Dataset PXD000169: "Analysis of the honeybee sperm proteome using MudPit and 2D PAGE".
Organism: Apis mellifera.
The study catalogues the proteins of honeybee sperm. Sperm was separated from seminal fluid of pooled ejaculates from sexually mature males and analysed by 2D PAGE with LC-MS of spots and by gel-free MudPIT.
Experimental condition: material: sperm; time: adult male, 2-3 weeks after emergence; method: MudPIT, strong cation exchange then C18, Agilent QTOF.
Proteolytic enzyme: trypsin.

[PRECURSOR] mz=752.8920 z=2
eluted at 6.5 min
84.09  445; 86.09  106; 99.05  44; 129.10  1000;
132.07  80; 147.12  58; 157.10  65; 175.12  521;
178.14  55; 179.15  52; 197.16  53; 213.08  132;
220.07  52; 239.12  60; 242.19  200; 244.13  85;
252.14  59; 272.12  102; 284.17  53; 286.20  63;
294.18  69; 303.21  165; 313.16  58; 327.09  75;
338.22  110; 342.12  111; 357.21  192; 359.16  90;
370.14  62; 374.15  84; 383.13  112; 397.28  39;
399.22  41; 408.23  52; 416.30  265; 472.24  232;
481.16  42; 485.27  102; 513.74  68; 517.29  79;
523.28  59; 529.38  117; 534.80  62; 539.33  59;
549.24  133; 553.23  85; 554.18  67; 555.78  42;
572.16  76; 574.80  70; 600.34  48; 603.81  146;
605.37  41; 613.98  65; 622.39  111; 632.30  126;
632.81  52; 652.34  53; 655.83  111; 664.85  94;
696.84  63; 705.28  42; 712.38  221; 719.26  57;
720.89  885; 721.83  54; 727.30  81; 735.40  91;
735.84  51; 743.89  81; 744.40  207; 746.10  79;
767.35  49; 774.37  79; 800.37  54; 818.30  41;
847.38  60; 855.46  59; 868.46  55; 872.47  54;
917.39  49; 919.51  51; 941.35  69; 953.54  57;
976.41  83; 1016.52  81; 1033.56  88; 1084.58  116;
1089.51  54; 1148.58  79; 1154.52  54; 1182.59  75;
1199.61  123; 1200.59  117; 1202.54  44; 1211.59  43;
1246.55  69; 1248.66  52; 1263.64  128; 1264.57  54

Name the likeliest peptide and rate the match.
LKDDNNM[+15.9949]EIIKR, high

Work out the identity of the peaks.
imm. L/I 86.09, y1 175.12, b2 242.19, y2-NH3 286.20, y2 303.21, b3 357.21, y3 416.30, b4 472.24, y8-CH4SO²⁺ 485.27, y8²⁺ 517.29, y4 529.38, y9²⁺ 574.80, y10²⁺ 632.30, precursor-CH4SO²⁺ 720.89, precursor-H2O²⁺ 743.89, precursor-NH3²⁺ 744.40, b7 847.38, y7 919.51, b8 976.41, y8-NH3 1016.52, y8 1033.56, y9-CH4SO 1084.58, b9 1089.51, y9 1148.58, y10-CH4SO 1199.61, y10-CH4SO+i 1200.59, b10 1202.54, y10-NH3 1246.55, y10 1263.64

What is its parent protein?
Multiple inositol polyphosphate phosphatase 1 (100578307, A0A7M7G9X0), residues 84 to 95.

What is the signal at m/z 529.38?
Peak m/z 529.38 -> y4: the last 4 residues (IIKR), charge 1+.

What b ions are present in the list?
b2, b3, b4, b7, b8, b9 and b10.